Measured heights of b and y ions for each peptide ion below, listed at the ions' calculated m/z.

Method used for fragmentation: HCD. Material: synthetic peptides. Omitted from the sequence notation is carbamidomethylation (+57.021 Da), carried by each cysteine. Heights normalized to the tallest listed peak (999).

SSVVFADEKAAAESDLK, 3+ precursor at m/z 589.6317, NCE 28
[147.1128,52] y_1
[175.0713,125] b_2
[260.1969,171] y_2
[274.1397,160] b_3
[373.2082,69] b_4
[375.2238,13] y_3
[462.2558,42] y_4
[466.7560,22] y_9²⁺
[520.2766,13] b_5
[531.2773,63] y_10²⁺
[553.2798,4] b_11²⁺
[588.7908,94] y_11²⁺
[588.7984,94] b_12²⁺
[591.2985,39] y_5
[624.3093,287] y_12²⁺
[662.3356,101] y_6
[697.8436,999] y_13²⁺
[706.3406,15] b_7
[733.3727,112] y_7
[747.3777,906] y_14²⁺
[796.9119,375] y_15²⁺
[804.4098,163] y_8
[840.4280,54] y_16²⁺
[932.5048,43] y_9
[1034.5153,6] b_10
[1061.5474,26] y_10
[1176.5742,22] y_11
[1176.5895,22] b_12
[1247.6113,20] y_12

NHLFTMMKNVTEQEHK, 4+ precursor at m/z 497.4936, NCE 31
[142.5895,49] y_2²⁺
[147.1128,338] y_1
[224.1100,59] y_5³⁺
[252.1091,999] b_2
[284.1717,459] y_2
[365.1932,848] b_3
[386.1852,134] y_6²⁺
[413.2143,199] y_3
[492.7409,147] y_8²⁺
[502.2462,161] b_8²⁺
[512.2616,519] b_4
[541.2729,493] y_4
[541.5937,50] y_13³⁺
[556.7884,413] y_9²⁺
[559.2677,295] b_9²⁺
[608.8019,167] b_10²⁺
[613.3093,515] b_5
[622.3086,408] y_10²⁺
[670.3155,780] y_5
[687.8289,196] y_11²⁺
[738.3527,247] y_12²⁺
[744.3497,211] b_6
[771.3632,494] y_6
[870.4316,65] y_7
[875.3903,215] b_7
[984.4745,259] y_8
[1003.4852,56] b_8

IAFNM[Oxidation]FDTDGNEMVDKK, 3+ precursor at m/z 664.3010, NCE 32
[147.1128,432] y_1
[185.1284,999] b_2
[275.2078,967] y_2
[310.6754,30] y_5²⁺
[332.1969,67] b_3
[390.2347,485] y_3
[432.2182,28] y_7²⁺
[446.2398,62] b_4
[460.7289,207] y_8²⁺
[489.3031,330] y_4
[518.2424,68] y_9²⁺
[568.7662,167] y_10²⁺
[593.2752,87] b_5
[620.3436,489] y_5
[626.2797,182] y_11²⁺
[699.8139,316] y_12²⁺
[749.3862,239] y_6
[773.3316,264] y_13²⁺
[830.3531,448] y_14²⁺
[855.3705,81] b_7
[903.8873,298] y_15²⁺
[920.4506,414] y_8
[939.4058,290] y_16²⁺
[1035.4775,291] y_9
[1136.5253,360] y_10
[1251.5521,325] y_11
[1398.6206,231] y_12
[1545.6560,24] y_13

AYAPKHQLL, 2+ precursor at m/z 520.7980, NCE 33
[132.1019,95] y_1
[235.1077,999] b_2
[245.1860,81] y_2
[306.1448,136] b_3
[368.2292,273] y_6²⁺
[373.2445,24] y_3
[398.7086,281] b_7²⁺
[403.7478,223] y_7²⁺
[485.2794,45] y_8²⁺
[510.3035,271] y_4
[638.3984,99] y_5
[668.3515,81] b_6
[735.4512,576] y_6
[796.4100,145] b_7
[806.4883,362] y_7
[909.4941,14] b_8
[969.5516,15] y_8

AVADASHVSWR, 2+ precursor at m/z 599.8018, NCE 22
[171.1128,240] b_2
[175.1190,49] y_1
[242.1499,65] b_3
[357.1768,75] b_4
[361.1983,54] y_2
[421.7170,92] y_7²⁺
[428.2140,86] b_5
[448.2303,221] y_3
[479.2305,187] y_8²⁺
[514.7490,999] y_9²⁺
[515.2460,226] b_6
[547.2987,105] y_4
[564.2833,117] y_10²⁺
[652.3049,108] b_7
[684.3576,182] y_5
[751.3734,169] b_8
[771.3896,255] y_6
[838.4053,43] b_9
[842.4268,162] y_7
[957.4537,189] y_8
[1024.4846,18] b_10
[1028.4908,388] y_9

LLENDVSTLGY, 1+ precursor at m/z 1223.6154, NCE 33
[182.0812,38] y_1
[227.1754,443] b_2
[239.1026,67] y_2
[352.1867,65] y_3
[356.2180,340] b_3
[453.2344,93] y_4
[470.2609,130] b_4
[540.2664,198] y_5
[585.2878,999] b_5
[639.3348,443] y_6
[684.3563,462] b_6
[754.3618,93] y_7
[771.3883,68] b_7
[872.4360,107] b_8
[985.5201,30] b_9
[1042.5415,42] b_10

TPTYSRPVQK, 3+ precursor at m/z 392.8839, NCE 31
[147.1128,599] y_1
[199.1077,468] b_2
[357.7165,260] y_6²⁺
[439.2481,640] y_7²⁺
[489.7720,999] y_8²⁺
[538.2984,741] y_9²⁺
[714.4257,386] y_6
[877.4890,453] y_7
[978.5367,262] y_8

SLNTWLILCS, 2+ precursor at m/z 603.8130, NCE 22
[106.0499,304] y_1
[266.0805,999] y_2
[379.1646,700] y_3
[416.2140,269] b_4
[492.2487,408] y_4
[715.3774,366] b_6
[828.4614,242] b_7

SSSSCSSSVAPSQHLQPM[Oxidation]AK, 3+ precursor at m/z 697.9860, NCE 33
[147.1128,124] y_1
[175.0713,485] b_2
[218.1499,99] y_2
[262.1034,93] b_3
[349.1354,78] b_4
[420.7234,62] y_7²⁺
[462.2381,755] y_4
[576.7952,999] y_10²⁺
[590.2966,149] y_5
[612.3137,631] y_11²⁺
[661.8479,168] y_12²⁺
[703.3807,97] y_6
[705.3639,384] y_13²⁺
[748.8799,334] y_14²⁺
[792.3959,384] y_15²⁺
[840.4396,240] y_7
[872.4113,220] y_16²⁺
[959.4433,93] y_18²⁺
[1055.5303,70] y_9
[1152.5830,730] y_10
[1223.6201,280] y_11

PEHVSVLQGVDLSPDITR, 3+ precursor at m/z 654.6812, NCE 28
[175.1190,84] y_1
[227.1026,49] b_2
[301.1689,256] y_5²⁺
[344.6848,83] y_6²⁺
[364.1616,50] b_3
[381.7109,76] b_7²⁺
[389.2507,100] y_3
[445.7402,225] b_8²⁺
[463.2299,116] b_4
[474.2509,430] b_9²⁺
[504.2776,58] y_4
[508.2746,47] y_9²⁺
[523.7851,48] b_10²⁺
[550.2620,92] b_5
[581.2986,460] b_11²⁺
[601.3304,999] y_5
[637.8406,30] b_12²⁺
[649.3304,365] b_6
[681.3566,94] b_13²⁺
[688.3624,794] y_6
[762.4145,292] b_7
[801.4465,345] y_7
[890.4730,209] b_8
[916.4734,880] y_8
[947.4945,259] b_9
[1015.5419,62] y_9
[1046.5629,54] b_10
[1072.5634,275] y_10
[1161.5898,129] b_11

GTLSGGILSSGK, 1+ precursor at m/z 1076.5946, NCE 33
[147.1128,26] y_1
[204.1343,97] y_2
[272.1605,26] b_3
[291.1663,222] y_3
[359.1925,60] b_4
[378.1983,763] y_4
[416.2140,28] b_5
[473.2354,179] b_6
[491.2824,999] y_5
[586.3195,316] b_7
[604.3665,189] y_6
[661.3879,231] y_7
[699.4036,137] b_8
[718.4094,447] y_8
[786.4356,89] b_9
[805.4414,427] y_9
[873.4677,45] b_10
[918.5255,168] y_10
[1019.5732,39] y_11

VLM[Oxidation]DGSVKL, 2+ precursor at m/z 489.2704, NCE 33
[132.1019,118] y_1
[213.1598,462] b_2
[260.1969,546] y_2
[359.2653,100] y_3
[360.1952,83] b_3
[383.1942,128] y_7²⁺
[439.7362,280] y_8²⁺
[446.2973,55] y_4
[475.2221,26] b_4
[503.3188,302] y_5
[532.2436,18] b_5
[618.3457,497] y_6
[619.2756,42] b_6
[718.3440,10] b_7
[765.3811,999] y_7
[878.4652,290] y_8